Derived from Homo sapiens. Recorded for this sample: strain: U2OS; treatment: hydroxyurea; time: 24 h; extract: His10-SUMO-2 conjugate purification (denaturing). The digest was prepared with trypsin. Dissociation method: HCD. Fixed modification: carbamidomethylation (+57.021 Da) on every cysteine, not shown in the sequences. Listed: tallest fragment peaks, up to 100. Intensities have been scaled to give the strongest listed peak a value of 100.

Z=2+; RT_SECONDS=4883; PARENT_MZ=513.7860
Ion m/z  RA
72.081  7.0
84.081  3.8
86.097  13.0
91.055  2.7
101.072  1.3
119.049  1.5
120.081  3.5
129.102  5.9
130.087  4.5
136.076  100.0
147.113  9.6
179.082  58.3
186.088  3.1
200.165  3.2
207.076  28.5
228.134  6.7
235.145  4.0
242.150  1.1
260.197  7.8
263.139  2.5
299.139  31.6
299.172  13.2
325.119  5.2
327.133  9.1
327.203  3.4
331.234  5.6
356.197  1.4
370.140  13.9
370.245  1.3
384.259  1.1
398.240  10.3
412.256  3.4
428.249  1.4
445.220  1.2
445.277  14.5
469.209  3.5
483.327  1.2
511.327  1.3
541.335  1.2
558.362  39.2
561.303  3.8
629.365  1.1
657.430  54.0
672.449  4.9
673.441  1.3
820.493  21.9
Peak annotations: y1 +K 147.113 | y2 +L 260.197 | y3 +A 331.234 | y4 +N 445.277 | y5 +L 558.362 | y6 +V 657.430 | y7 +Y 820.493 | b1 +[Carbamyl]-Y 207.076 | b2 +Y 370.140 | b3 +V 469.209 | y1-H2O 129.102 | y1-NH3 130.087 | y4-NH3 428.249 | y5-NH3 541.335 | a1 179.082 | internal NA 186.088 | internal LN 228.134 | internal YV-CO 235.145 | internal YV 263.139 | internal LNA 299.172 | internal VLN 327.203 | internal VLNA 398.240 | internal LNAL 412.256 | immonium V 72.081 | immonium K-NH3 84.081 | immonium L/I 86.097 | immonium Y 136.076
Possible peptides:
* [Carbamyl]-YYVLNALK: 99%
Modifications: carbamylation on the N-terminus
Chemical formula: C49H75N11O13
Theoretical neutral mass: 1025.5546 Da
Mass error: +2.8 ppm
Cleavages seen: 7 of 7
Protein match: Pre-mRNA-processing-splicing factor 8 (PRPF8, Q6P2Q9)
Organism: Homo sapiens
Neutral mass: 1025.557 Da
Stretches of unproven order: none